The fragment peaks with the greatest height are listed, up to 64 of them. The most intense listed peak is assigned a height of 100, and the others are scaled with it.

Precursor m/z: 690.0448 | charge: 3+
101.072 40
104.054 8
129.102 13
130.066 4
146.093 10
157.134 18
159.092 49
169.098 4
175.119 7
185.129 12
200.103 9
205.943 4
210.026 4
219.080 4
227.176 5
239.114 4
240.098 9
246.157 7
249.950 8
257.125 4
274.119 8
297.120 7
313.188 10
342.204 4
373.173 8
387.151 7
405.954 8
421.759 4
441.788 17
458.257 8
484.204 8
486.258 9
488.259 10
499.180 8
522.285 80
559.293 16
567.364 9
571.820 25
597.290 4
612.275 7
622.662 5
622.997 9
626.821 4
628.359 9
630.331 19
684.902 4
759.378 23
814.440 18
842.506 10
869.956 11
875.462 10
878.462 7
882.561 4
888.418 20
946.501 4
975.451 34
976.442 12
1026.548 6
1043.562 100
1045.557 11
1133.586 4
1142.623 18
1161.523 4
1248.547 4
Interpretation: LAQQGSDLIVPAGGQRTQTK (0.90)
Modifications: none
Calculated monoisotopic mass: 2067.1073 Da
Mass error: +2.6 ppm
Intensity explained: 51%
Bond coverage: 9 of 19
Protein match: Arfaptin-1 (ARFIP1, P53367)
Residues: 88-107
Order not shown by the fragments: L1-A2, G5-D7, G13-K20
Fragment ions:
101.072 40 Imm-Q
104.054 8 ?
129.102 13 y1-H2O+
130.066 4 ?
146.093 10 ?
157.134 18 a2+
159.092 49 ?
169.098 4 int(PA)
175.119 7 ?
185.129 12 b2+
200.103 9 int(AQ)
205.943 4 ?
210.026 4 ?
219.080 4 ?
227.176 5 int(LI)
239.114 4 ?
240.098 9 ?
246.157 7 ?
249.950 8 ?
257.125 4 int(QQ)
274.119 8 ?
297.120 7 ?
313.188 10 b3+
342.204 4 int(DLI)
373.173 8 int(GSDL)
387.151 7 ?
405.954 8 ?
421.759 4 ?
441.788 17 ?
458.257 8 ?
484.204 8 ?
486.258 9 ?
488.259 10 ?
499.180 8 ?
522.285 80 y10++
559.293 16 ?
567.364 9 ?
571.820 25 y11++
597.290 4 ?
612.275 7 ?
622.662 5 ?
622.997 9 ?
626.821 4 ?
628.359 9 y12++
630.331 19 ?
684.902 4 y13++
759.378 23 ?
814.440 18 y16++
842.506 10 ?
869.956 11 y17-NH3++
875.462 10 y8+
878.462 7 y17++
882.561 4 ?
888.418 20 ?
946.501 4 y9+
975.451 34 ?
976.442 12 ?
1026.548 6 y10-NH3+
1043.562 100 y10+
1045.557 11 ?
1133.586 4 ?
1142.623 18 y11+
1161.523 4 ?
1248.547 4 ?

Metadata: Derived from Homo sapiens. Recorded for this sample: material: ejaculated spermatozoa. Digestion enzyme: trypsin. Spectra were acquired by HCD fragmentation.